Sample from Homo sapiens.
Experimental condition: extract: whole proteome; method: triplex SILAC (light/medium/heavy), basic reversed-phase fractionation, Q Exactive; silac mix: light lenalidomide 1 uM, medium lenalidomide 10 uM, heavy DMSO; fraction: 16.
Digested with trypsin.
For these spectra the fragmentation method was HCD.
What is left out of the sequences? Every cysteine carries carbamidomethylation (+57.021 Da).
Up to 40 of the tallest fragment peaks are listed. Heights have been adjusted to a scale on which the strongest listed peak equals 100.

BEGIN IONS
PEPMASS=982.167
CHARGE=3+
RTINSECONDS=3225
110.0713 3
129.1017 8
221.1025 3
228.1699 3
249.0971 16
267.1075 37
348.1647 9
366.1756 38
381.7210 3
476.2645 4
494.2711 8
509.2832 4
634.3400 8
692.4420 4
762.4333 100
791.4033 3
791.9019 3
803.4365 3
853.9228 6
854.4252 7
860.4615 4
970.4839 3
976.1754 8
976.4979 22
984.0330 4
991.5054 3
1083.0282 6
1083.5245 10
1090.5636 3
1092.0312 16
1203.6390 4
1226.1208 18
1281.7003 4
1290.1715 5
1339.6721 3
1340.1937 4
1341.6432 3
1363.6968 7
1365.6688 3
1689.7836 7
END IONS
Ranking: {"EHVKPLFNMEDKICLVNDPRPQHK": "fairly confident"}
Modifications: only the fixed ones
Formula: C129H206N38O37S2
Calculated monoisotopic mass: 2943.4848 Da
Bonds covered: 10 of 23
Protein match: Bleomycin hydrolase (BLMH, Q13867)
Location: 256-279
Species: Homo sapiens
Precursor neutral mass: 2943.479 Da
Order not fixed by the main ion series: E1-H2, P5-E10, D11-I13, N17-D18, P19-R20, P21-K24
Ion assignments: 110.07: H immonium; 129.10: y1-H2O; 228.17: int(VK); 249.10: b2-H2O; 267.11: b2; 348.16: b3-H2O; 366.18: b3; 381.72: y6++; 476.26: b4-H2O; 494.27: b4; 509.28: y4; 762.43: y6; 791.40: b13++; 791.90: b13++ iso1; 860.46: y14++; 976.18: precursor-H2O+++; 976.50: precursor-NH3+++; 991.51: y8; 1083.03: b18-H2O++; 1083.52: b18-NH3++; 1090.56: y9; 1092.03: b18++; 1203.64: y10; 1226.12: y20++; 1290.17: y21++; 1339.67: y22++; 1363.70: y11